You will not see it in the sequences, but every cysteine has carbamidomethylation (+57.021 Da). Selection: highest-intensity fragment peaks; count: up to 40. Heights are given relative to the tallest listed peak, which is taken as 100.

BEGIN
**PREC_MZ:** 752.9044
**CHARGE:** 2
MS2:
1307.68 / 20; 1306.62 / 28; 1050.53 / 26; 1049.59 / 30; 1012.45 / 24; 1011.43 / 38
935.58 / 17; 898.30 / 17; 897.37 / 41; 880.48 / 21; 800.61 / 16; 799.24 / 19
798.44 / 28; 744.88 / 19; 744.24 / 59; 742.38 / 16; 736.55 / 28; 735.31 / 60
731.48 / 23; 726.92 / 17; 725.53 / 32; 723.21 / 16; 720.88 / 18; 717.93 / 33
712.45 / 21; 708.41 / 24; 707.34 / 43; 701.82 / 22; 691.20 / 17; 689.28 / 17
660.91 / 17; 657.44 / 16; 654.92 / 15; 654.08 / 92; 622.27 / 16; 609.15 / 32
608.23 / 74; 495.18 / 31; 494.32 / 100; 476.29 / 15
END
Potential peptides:
* VVSGLDNLVNPSYK 90%
Formula: C67H109N17O22; Mass error: +0.6 ppm; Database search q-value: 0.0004; Source protein: peptidylprolyl isomerase (KP509_32G007000, A0A8T2QSX5); Location: 460-473; Taxon: Ceratopteris richardii; Order taken from the database: S3-L5, D6-L8, P11-K14
Fragment matches: y4 494.32 | y12++ 654.08 | y5 608.23 | p-H2O++ 744.24 | y6 707.34 | b9 897.37 | b10 1011.43 | y5 isotope 609.15 | y4 isotope 495.18 | y9 1049.59 | b8 798.44 | y12 1306.62 | y6 isotope 708.41 | b10 isotope 1012.45 | b9-NH3 880.48 | y12 isotope 1307.68 | y6-H2O 689.28 | b9 isotope 898.30 | y4-H2O 476.29

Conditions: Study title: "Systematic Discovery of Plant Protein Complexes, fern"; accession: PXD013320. Taxonomy: Ceratopteris richardii. Sample details: run type: fraction series; material: frond extract; extract: native extract, size exclusion chromatography. Enzyme: trypsin. The experiment used Orbitrap Fusion as its mass spectrometer. Expect fragment mass errors of up to 0.5 m/z.